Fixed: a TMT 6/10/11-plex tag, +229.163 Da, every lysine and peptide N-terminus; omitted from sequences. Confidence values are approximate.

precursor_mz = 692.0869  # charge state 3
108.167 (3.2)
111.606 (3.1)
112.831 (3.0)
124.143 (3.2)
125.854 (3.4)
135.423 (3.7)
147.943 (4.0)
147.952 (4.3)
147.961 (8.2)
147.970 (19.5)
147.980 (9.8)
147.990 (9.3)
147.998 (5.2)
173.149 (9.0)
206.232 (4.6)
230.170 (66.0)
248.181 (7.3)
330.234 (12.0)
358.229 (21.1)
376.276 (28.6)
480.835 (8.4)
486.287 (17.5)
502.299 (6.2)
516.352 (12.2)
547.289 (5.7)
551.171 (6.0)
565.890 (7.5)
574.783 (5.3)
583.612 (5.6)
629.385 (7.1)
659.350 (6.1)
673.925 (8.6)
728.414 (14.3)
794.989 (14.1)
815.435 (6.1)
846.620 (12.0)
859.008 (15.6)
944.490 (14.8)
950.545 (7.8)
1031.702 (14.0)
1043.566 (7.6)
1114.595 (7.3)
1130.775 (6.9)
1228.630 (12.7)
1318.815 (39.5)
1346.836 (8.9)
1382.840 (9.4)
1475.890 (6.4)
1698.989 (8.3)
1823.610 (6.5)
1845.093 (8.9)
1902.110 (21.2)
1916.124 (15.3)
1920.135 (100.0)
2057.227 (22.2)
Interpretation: QQIESEVANLKK
Conf.: confident, 99%
Modifications: only the fixed ones; Calculated monoisotopic mass: 2073.2402 Da; Backbone bonds with an ion: 10 of 11; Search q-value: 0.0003; Precursor neutral mass: 2073.239 Da; Order not shown by the fragments: L10-K11
Ions assigned: [(230.170, "whole tag"), (330.234, "a1"), (358.229, "b1"), (376.276, "y1"), (480.835, "y4^2+"), (486.287, "b2"), (516.352, "y5^2+"), (565.890, "y6^2+"), (673.925, "y8^2+"), (728.414, "b4"), (794.989, "y10^2+"), (815.435, "b5"), (846.620, "y3"), (859.008, "y11^2+"), (944.490, "b6"), (1031.702, "y5"), (1043.566, "b7"), (1114.595, "b8"), (1130.775, "y6"), (1228.630, "b9"), (1346.836, "y8"), (1475.890, "y9"), (1698.989, "b11")]

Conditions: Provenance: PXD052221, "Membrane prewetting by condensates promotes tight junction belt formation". The sample comes from Canis lupus familiaris. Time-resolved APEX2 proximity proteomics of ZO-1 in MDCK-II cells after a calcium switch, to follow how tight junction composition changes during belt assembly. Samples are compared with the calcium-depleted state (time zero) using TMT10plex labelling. Recorded for this sample: strain: MDCK-II. Proteins were proteolysed with trypsin. What were the spectra measured on? Orbitrap Fusion Lumos.